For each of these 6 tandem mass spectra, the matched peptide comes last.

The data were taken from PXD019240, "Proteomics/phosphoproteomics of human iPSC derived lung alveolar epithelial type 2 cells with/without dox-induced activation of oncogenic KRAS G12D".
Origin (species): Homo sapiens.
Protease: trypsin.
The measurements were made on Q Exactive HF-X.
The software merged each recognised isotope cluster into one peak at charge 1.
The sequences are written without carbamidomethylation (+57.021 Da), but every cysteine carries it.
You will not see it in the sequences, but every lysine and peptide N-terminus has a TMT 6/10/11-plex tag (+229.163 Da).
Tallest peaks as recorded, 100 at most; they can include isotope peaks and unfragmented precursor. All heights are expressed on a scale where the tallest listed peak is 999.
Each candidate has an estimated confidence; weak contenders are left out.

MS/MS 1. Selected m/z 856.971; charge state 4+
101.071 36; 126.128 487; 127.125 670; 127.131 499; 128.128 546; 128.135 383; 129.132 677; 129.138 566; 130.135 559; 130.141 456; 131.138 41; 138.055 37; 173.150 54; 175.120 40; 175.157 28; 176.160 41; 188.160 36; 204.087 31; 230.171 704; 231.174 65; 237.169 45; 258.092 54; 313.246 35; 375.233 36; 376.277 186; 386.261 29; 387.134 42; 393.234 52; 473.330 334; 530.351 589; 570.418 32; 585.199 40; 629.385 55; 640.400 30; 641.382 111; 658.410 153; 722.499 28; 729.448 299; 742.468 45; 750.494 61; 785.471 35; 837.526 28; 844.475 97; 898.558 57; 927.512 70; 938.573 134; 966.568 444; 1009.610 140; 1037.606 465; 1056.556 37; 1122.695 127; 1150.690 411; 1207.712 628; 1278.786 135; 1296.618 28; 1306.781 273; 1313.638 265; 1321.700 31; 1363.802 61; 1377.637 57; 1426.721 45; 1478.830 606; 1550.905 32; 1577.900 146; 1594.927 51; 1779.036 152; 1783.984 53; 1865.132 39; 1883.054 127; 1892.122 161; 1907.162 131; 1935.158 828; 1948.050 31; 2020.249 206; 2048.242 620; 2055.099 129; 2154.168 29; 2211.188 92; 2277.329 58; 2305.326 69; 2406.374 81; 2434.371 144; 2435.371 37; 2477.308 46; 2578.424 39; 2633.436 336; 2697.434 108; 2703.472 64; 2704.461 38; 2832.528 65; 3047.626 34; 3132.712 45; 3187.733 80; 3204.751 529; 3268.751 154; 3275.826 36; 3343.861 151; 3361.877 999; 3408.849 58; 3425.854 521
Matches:
  YKSEALGVGDVKLPCEM[Oxidation]DAQGPK (0.99)
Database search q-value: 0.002
Matched peaks:
mz,ion
376.28,y1+
473.33,y2+
237.17,y2++
530.35,y3+
658.41,y4+
729.45,y5+
844.48,y6+
1377.64,y10+
393.23,b1+
750.49,b2+
837.53,b3+
966.57,b4+
1037.61,b5+
1150.69,b6+
1207.71,b7+
1306.78,b8+
1363.80,b9+
1478.83,b10+
1577.90,b11+
1935.16,b12+
2048.24,b13+
2305.33,b15+
2434.37,b16+
640.40,y4-H2O+
641.38,y4-NH3+
927.51,y7-CH4SO+
1056.56,y8-CH4SO+
1313.64,y10-CH4SO+
1426.72,y11-CH4SO+
1783.98,y12-CH4SO+
1883.05,y13-CH4SO+
2055.10,y15-CH4SO+
2154.17,y16-CH4SO+
2211.19,y17-CH4SO+
2703.47,b19-CH4SO+
722.50,a2+
938.57,a4+
1009.61,a5+
1122.70,a6+
1278.79,a8+
1907.16,a12+
2020.25,a13+
2277.33,a15+
2406.37,a16+
258.09,internal PC
387.13,internal PCE
570.42,internal VKL
629.39,internal GDVK
101.07,immonium Q
230.17,whole tag
126.13,reporter
127.13,reporter
127.13,reporter
128.13,reporter
128.14,reporter
129.13,reporter
129.14,reporter
130.14,reporter
130.14,reporter
131.14,reporter
231.17,whole tag isotope
2435.37,b16+ isotope
2704.46,b19-CH4SO+ isotope

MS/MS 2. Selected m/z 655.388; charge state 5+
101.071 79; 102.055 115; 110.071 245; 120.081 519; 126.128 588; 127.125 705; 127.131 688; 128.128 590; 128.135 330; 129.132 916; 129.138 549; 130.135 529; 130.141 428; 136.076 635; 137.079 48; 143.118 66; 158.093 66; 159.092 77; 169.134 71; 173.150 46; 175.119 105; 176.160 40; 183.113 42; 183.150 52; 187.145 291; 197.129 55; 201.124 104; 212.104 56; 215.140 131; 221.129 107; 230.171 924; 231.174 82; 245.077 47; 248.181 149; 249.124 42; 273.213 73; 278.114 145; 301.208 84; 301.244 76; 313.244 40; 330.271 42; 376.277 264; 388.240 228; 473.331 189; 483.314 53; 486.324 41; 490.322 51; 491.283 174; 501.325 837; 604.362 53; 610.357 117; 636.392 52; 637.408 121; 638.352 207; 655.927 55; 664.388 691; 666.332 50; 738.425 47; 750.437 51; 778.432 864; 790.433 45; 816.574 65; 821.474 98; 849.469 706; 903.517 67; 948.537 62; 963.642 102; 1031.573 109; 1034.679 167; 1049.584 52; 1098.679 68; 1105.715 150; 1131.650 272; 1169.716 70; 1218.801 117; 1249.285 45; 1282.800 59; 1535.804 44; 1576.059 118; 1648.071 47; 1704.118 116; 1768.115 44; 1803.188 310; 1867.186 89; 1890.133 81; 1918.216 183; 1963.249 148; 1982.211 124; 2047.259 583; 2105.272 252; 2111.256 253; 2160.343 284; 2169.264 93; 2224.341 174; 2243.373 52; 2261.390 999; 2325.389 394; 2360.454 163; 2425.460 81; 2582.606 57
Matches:
  ASLYNAVTIEDVQKLAAFM[Oxidation]KK (0.99)
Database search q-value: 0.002
Matched peaks:
mz,ion
376.28,y1+
1098.68,y5+
1169.72,y6+
1282.80,y7+
1768.12,y9+
1867.19,y10+
1982.21,y11+
2111.26,y12+
2224.34,y13+
2325.39,y14+
301.21,b1+
388.24,b2+
501.33,b3+
664.39,b4+
778.43,b5+
849.47,b6+
948.54,b7+
1049.58,b8+
816.57,y3-CH4SO+
963.64,y4-CH4SO+
1034.68,y5-CH4SO+
1105.72,y6-CH4SO+
1218.80,y7-CH4SO+
1576.06,y8-CH4SO+
1704.12,y9-CH4SO+
1803.19,y10-CH4SO+
1918.22,y11-CH4SO+
2047.26,y12-CH4SO+
2160.34,y13-CH4SO+
2261.39,y14-CH4SO+
2360.45,y15-CH4SO+
483.31,b3-H2O+
1031.57,b8-H2O+
273.21,a1+
473.33,a3+
636.39,a4+
750.44,a5+
821.47,a6+
183.11,internal SL-H2O
187.15,internal TI-CO
197.13,internal TI-H2O
201.12,internal SL
215.14,internal TI
245.08,internal ED
278.11,internal YN
486.32,internal QK
101.07,immonium Q
102.06,immonium E
120.08,immonium F
136.08,immonium Y
230.17,whole tag
126.13,reporter
127.13,reporter
127.13,reporter
128.13,reporter
128.14,reporter
129.13,reporter
129.14,reporter
130.14,reporter
130.14,reporter
137.08,immonium Y isotope
231.17,whole tag isotope

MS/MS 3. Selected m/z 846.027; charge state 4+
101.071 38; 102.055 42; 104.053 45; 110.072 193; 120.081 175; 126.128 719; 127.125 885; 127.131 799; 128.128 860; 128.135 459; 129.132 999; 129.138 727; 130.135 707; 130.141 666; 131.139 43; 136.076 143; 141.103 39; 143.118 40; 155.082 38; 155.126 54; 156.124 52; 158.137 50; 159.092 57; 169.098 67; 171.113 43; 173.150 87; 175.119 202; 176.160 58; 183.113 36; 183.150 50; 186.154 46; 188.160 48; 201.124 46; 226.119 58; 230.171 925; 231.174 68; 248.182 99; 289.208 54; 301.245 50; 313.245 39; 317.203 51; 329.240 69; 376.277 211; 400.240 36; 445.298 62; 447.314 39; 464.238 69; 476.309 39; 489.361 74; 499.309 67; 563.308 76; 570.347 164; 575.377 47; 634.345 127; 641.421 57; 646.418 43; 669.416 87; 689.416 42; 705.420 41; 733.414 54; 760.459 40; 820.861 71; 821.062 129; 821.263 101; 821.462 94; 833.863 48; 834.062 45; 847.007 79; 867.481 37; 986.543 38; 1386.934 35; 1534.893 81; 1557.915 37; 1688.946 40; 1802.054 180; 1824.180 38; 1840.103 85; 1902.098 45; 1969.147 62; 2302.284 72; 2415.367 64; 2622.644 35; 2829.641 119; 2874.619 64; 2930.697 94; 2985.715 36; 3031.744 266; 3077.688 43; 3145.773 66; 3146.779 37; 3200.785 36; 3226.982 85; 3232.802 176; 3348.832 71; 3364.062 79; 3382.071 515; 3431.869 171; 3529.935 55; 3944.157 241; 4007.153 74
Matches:
  VFVANPNKTQPILDILLKNQAK (0.90)
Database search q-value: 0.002
Matched peaks:
mz,ion
376.28,y1+
447.31,y2+
689.42,y4+
1824.18,y12+
329.24,b1+
476.31,b2+
575.38,b3+
646.42,b4+
760.46,b5+
1557.92,b10+
301.25,a1+
101.07,immonium Q
120.08,immonium F
230.17,whole tag
126.13,reporter
127.13,reporter
127.13,reporter
128.13,reporter
128.14,reporter
129.13,reporter
129.14,reporter
130.14,reporter
130.14,reporter
131.14,reporter
231.17,whole tag isotope

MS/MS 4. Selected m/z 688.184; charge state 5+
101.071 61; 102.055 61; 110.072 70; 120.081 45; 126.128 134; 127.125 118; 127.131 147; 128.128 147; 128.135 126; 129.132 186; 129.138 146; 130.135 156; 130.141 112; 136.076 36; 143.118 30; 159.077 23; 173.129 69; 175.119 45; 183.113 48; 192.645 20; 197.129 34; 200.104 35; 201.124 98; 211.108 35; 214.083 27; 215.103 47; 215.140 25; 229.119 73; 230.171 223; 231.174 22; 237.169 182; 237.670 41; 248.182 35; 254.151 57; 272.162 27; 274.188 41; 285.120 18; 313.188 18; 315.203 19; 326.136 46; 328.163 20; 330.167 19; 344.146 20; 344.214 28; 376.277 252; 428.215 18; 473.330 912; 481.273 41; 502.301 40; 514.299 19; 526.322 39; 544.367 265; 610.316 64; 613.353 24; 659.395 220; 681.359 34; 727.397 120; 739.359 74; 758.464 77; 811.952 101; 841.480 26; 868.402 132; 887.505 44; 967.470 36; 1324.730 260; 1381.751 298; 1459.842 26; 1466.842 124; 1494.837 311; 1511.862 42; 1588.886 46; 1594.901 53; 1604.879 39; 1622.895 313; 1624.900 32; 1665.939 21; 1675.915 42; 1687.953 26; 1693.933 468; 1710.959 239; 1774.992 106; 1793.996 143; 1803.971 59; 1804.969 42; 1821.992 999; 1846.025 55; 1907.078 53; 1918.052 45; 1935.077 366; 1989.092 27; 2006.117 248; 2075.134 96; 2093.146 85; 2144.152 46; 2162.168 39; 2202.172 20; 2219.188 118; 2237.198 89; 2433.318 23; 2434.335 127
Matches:
  NHEEEVKGLQAQIASSGLTVEVDAPK (0.99)
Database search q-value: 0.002
Matched peaks:
mz,ion
376.28,y1+
473.33,y2+
237.17,y2++
544.37,y3+
659.40,y4+
758.46,y5+
887.51,y6+
344.21,b1+
481.27,b2+
610.32,b3+
739.36,b4+
868.40,b5+
967.47,b6+
1324.73,b7+
1381.75,b8+
1494.84,b9+
1622.90,b10+
811.95,b10++
1693.93,b11+
1821.99,b12+
1935.08,b13+
2006.12,b14+
2093.15,b15+
727.40,b16+++
2237.20,b17+
1604.88,b10-H2O+
1675.92,b11-H2O+
1803.97,b12-H2O+
1918.05,b13-NH3+
1989.09,b14-NH3+
2075.13,b15-H2O+
2162.17,b16-H2O+
2219.19,b17-H2O+
2433.32,b19-H2O+
1466.84,a9+
1594.90,a10+
1665.94,a11+
1794.00,a12+
1907.08,a13+
159.08,internal AS
173.13,internal TV-CO
183.11,internal TV-H2O
197.13,internal LT-H2O
200.10,internal QA
201.12,internal TV
211.11,internal EV-H2O
215.10,internal VD
215.14,internal LT
229.12,internal EV
254.15,internal IAS-H2O
272.16,internal IAS
313.19,internal LQA
326.14,internal EVD-H2O
328.16,internal QAQ
330.17,internal TVE
344.15,internal EVD
101.07,immonium Q
102.06,immonium E
110.07,immonium H
230.17,whole tag
126.13,reporter
127.13,reporter
127.13,reporter
128.13,reporter
128.14,reporter
129.13,reporter
129.14,reporter
130.14,reporter
130.14,reporter
231.17,whole tag isotope
237.67,y2++ isotope
1804.97,b12-H2O+ isotope

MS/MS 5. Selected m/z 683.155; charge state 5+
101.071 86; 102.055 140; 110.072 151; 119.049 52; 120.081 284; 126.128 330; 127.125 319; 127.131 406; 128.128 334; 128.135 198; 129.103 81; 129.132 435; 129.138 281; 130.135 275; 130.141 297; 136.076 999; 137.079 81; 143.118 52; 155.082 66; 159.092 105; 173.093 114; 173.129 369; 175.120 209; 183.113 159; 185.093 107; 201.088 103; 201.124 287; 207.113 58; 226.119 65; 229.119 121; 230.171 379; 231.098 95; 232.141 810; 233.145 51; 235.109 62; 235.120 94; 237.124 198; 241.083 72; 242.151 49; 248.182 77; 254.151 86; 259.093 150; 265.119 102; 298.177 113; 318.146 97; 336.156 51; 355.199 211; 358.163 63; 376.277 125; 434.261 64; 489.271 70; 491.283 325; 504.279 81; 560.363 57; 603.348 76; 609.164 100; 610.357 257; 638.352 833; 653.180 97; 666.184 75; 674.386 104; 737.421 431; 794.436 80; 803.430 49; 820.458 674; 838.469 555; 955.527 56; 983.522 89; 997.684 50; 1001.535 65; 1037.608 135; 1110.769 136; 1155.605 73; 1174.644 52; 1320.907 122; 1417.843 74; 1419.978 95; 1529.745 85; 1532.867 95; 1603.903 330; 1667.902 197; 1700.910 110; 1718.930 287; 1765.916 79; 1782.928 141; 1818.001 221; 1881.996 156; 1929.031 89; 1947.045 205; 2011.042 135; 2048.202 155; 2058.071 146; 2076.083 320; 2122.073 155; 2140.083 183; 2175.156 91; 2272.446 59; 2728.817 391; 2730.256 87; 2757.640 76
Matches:
  GFGFVTYATVEEVDAAM[Oxidation]NARPHKVDGR (0.99)
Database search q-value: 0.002
Matched peaks:
mz,ion
175.12,y1+
232.14,y2+
1037.61,y7+
1667.90,y13+
1782.93,y14+
1882.00,y15+
2011.04,y16+
2140.08,y17+
434.26,b2+
491.28,b3+
638.35,b4+
737.42,b5+
838.47,b6+
1001.54,b7+
1532.87,y12-CH4SO+
1603.90,y13-CH4SO+
1718.93,y14-CH4SO+
1765.92,y14-NH3+
1818.00,y15-CH4SO+
1947.05,y16-CH4SO+
2076.08,y17-CH4SO+
2122.07,y17-H2O+
2175.16,y18-CH4SO+
820.46,b6-H2O+
983.52,b7-H2O+
1155.61,b9-H2O+
610.36,a4+
155.08,internal AT-H2O
173.09,internal AT
173.13,internal VT-CO
183.11,internal VT-H2O
201.12,internal VT
207.11,internal YA-CO
229.12,internal VE
231.10,internal EE-CO
235.11,internal YA
235.12,internal PH
237.12,internal TY-CO
241.08,internal EE-H2O
259.09,internal EE
265.12,internal TY
318.15,internal TYA-H2O
336.16,internal TYA
358.16,internal VEE
102.06,immonium E
110.07,immonium H
120.08,immonium F
136.08,immonium Y
230.17,whole tag
126.13,reporter
127.13,reporter
127.13,reporter
128.13,reporter
128.14,reporter
129.13,reporter
129.14,reporter
130.14,reporter
130.14,reporter
137.08,immonium Y isotope
233.15,y2+ isotope

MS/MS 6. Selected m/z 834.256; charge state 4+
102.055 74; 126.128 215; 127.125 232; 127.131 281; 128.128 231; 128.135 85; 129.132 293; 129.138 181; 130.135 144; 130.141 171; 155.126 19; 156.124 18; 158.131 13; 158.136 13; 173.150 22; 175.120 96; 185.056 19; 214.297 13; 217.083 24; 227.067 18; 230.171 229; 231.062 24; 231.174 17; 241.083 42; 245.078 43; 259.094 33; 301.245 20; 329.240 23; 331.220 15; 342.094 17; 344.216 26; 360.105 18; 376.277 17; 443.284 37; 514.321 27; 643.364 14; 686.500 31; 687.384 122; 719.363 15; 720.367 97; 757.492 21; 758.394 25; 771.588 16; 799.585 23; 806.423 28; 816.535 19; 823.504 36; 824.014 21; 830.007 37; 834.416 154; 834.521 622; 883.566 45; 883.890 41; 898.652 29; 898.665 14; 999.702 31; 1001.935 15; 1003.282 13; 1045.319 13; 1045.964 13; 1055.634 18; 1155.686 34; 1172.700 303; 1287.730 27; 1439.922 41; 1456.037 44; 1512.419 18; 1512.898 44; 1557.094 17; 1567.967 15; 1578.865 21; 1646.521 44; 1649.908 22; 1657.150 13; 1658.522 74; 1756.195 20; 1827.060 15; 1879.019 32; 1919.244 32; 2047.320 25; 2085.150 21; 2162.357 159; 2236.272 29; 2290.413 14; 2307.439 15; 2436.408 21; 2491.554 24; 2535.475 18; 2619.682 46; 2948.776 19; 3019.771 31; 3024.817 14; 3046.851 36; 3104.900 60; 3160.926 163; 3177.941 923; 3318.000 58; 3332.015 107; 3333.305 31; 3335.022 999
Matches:
  VKIVTVKTQAYQDQKPGTSGLR (0.99)
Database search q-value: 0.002
Matched peaks:
mz,ion
175.12,y1+
687.38,y7+
1172.70,y9+
1287.73,y10+
1578.87,y12+
1649.91,y13+
1879.02,y15+
2236.27,y16+
2436.41,y18+
2535.48,y19+
329.24,b1+
686.50,b2+
799.59,b3+
898.65,b4+
999.70,b5+
1456.04,b7+
1557.09,b8+
1756.20,b10+
1919.24,b11+
2047.32,b12+
2162.36,b13+
2290.41,b14+
3046.85,b20+
514.32,y8-NH3++
1155.69,y9-NH3+
301.25,a1+
771.59,a3+
830.01,precursor-NH3++++
230.17,whole tag
126.13,reporter
127.13,reporter
127.13,reporter
128.13,reporter
128.14,reporter
129.13,reporter
129.14,reporter
130.14,reporter
130.14,reporter
231.17,whole tag isotope